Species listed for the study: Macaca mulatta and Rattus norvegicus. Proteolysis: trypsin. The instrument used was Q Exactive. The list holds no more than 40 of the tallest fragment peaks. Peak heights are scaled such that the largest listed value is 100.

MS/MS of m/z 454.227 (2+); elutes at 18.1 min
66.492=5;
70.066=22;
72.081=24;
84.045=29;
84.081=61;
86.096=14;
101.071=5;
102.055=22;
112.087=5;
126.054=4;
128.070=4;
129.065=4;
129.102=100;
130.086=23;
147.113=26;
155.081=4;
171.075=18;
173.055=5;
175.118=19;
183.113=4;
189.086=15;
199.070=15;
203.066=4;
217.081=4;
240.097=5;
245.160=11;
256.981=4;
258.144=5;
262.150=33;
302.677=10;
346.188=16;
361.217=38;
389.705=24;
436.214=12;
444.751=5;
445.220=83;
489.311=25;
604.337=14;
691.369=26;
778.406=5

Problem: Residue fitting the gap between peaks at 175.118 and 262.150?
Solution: The gap comes to 87.032. The residue that fits is serine (S), residue mass 87.032.

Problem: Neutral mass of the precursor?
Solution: 906.439 Da, the result of (m/z minus 1.00728) times 2.

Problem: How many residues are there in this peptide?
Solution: The peptide has 8 residues.

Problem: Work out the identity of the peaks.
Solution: 175.118 (y1), 262.150 (y2), 361.217 (y3), 489.311 (y4), 245.160 (y4^2), 604.337 (y5), 302.677 (y5^2), 691.369 (y6), 346.188 (y6^2), 778.406 (y7), 389.705 (y7^2), 217.081 (b2), 199.070 (b2-18), 102.055 (a1), 189.086 (a2), 445.220 (p-18^2), 203.066 (internal-SD), 72.081 (Imm-V), 84.045 (Imm-E-18), 84.081 (Imm-K-17), 112.087 (Imm-R-17)

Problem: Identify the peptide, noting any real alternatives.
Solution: {"ESSDKVSR": "high"}

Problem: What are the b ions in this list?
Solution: b2.